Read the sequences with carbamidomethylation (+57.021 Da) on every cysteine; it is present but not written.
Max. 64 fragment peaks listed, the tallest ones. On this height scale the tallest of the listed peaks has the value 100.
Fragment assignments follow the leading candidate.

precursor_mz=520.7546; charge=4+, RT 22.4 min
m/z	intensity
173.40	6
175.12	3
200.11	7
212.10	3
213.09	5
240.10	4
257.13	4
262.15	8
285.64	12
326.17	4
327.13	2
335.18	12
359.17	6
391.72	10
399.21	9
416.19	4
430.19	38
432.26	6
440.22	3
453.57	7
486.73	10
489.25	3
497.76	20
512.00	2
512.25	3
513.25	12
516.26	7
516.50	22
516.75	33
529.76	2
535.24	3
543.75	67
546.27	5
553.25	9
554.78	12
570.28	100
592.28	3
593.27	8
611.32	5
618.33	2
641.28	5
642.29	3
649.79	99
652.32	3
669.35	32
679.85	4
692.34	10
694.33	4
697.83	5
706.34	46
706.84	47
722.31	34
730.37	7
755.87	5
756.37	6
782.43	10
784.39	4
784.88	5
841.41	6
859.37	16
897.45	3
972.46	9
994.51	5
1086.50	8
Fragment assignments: 175.12 (y1), 200.11 (y3^2), 212.10 (internal-NP), 213.09 (internal-PD), 257.13 (y4^2), 262.15 (y2), 285.64 (y5^2), 326.17 (y6-18^2), 327.13 (internal-NPD), 335.18 (y6^2), 359.17 (b3), 391.72 (y7^2), 399.21 (y3), 430.19 (b7^2), 440.22 (internal-INPD), 453.57 (y12^3), 486.73 (b8^2), 489.25 (y9-17^2), 497.76 (y9^2), 513.25 (y4), 516.26 (parent-18^4), 516.50 (parent-17^4), 516.75 (parent-17^4 M+1), 535.24 (b9-17^2), 543.75 (b9^2), 546.27 (y10-17^2), 553.25 (y5-17), 554.78 (y10^2), 570.28 (y5), 592.28 (b10^2), 593.27 (b5), 611.32 (y11^2), 641.28 (b11-17^2), 649.79 (b11^2), 652.32 (y6-17), 669.35 (y6), 679.85 (y12^2), 697.83 (b12-17^2), 706.34 (b12^2), 706.84 (b12^2 M+1), 722.31 (b6), 755.87 (b13^2), 756.37 (b13^2 M+1), 782.43 (y7), 784.39 (b14^2), 784.88 (b14^2 M+1), 841.41 (b15^2), 859.37 (b7), 897.45 (y8), 972.46 (b8), 994.51 (y9), 1086.50 (b9)
Proposed peptide: RSDAYEHINPDLVGNHSR (secure, 99%)
PTMs: none
Monoisotopic mass: 2078.9882 Da
Error: +0.5 ppm
Share of listed intensity explained: 94%
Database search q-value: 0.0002
From protein: Citramalate synthase (leuA2, A0A0D8FW24)
Species: Ferrimicrobium acidiphilum
Observed mass: 2078.989 Da

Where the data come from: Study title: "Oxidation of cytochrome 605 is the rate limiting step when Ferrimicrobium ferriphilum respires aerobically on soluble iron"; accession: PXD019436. The sample was sourced from Ferrimicrobium acidiphilum DSM 19497. The sample: run type: fraction series; strain: DSM 19497; material: cells; fraction: basic reverse phase fraction 07. The digestion used trypsin. Acquired on Orbitrap Fusion with HCD.